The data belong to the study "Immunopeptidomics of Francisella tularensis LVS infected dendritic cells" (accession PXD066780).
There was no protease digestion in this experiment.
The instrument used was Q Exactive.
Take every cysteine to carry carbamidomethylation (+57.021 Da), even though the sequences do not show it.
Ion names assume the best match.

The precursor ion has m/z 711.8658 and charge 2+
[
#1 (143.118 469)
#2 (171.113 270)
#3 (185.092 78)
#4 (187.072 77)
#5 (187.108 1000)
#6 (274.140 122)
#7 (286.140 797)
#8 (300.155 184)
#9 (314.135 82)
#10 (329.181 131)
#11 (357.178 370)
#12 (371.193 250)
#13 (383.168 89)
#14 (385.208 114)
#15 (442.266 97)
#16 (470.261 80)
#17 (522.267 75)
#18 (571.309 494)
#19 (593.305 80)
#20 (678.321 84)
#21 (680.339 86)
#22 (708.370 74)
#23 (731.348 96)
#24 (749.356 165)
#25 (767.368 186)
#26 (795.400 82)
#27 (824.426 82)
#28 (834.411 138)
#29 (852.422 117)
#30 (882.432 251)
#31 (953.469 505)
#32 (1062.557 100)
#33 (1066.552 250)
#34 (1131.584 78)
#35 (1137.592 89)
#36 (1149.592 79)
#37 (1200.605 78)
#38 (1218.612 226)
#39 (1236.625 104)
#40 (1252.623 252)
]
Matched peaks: y2 (187.108), y3 (274.140), y6 (571.309), y7 (708.370), y8 (795.400), y9 (882.432), y10 (953.469), y11 (1066.552), y12 (1137.592), y13 (1252.623), b2 (171.113), b3 (286.140), b4 (357.178), b5 (470.261), b9 (852.422), b11 (1062.557), b12 (1149.592), b13 (1236.625), b9-H2O (834.411), b12-H2O (1131.584), b13-H2O (1218.612), a2 (143.118), a4 (329.181), a5 (442.266), a9 (824.426), internal SP (185.092), internal DA (187.072), internal DAL (300.155), internal DALA (371.193), internal ASSH (383.168), internal PLSS (385.208)
Best match: AVDALASSHPLSSPA
ID confidence: very high
Formula: C61H99N17O22
Mass error: +1.4 ppm
Backbone bonds with an ion: 11 of 14
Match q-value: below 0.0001
Protein match: Aminopeptidase N (Anpep, P97449)
Protein's organism: Mus musculus
Neutral mass: 1421.717 Da